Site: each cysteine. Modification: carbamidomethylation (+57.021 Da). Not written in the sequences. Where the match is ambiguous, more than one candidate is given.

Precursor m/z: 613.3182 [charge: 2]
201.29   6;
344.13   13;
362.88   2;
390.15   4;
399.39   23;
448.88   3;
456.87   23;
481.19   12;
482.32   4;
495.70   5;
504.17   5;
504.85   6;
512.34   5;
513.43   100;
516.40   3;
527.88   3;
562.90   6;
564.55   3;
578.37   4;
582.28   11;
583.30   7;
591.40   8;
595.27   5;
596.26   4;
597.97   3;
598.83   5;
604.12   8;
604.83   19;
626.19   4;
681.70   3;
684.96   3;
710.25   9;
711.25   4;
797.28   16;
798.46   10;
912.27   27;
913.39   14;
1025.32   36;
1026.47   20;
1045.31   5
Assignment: TVIDSQTHYR[Label:13C(6)]
Reliability: secure
Calculated mass: 1224.6194 Da
Mass error: +2.0 ppm
Share of listed intensity explained: 77%
Bond coverage: 9 of 9
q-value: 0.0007
From protein: Transmembrane emp24 domain-containing protein 3 (Tmed3, Q78IS1)
Taxon: Mus musculus
Peak labels: 344.13 (y2), 481.19 (y3), 582.28 (y4), 710.25 (y5), 797.28 (y6), 399.39 (y6++), 912.27 (y7), 456.87 (y7++), 1025.32 (y8), 513.43 (y8++), 562.90 (y9++), 1045.31 (b9), 626.19 (b6-H2O), 604.12 (p-H2O++), 482.32 (y3 M+1), 711.25 (y5 M+1), 798.46 (y6 M+1), 913.39 (y7 M+1), 1026.47 (y8 M+1)

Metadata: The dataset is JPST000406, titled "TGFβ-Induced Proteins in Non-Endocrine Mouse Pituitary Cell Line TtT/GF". Species: Mus musculus. Recorded for this sample: strain: TtT/GF; material: cultured cells; silac mix: vehicle (light) and TGFβ (heavy); fraction: fraction 15. The digestion used trypsin. MS/MS acquired on LTQ Orbitrap. Low-resolution MS/MS; allow 0.5 m/z on fragment masses.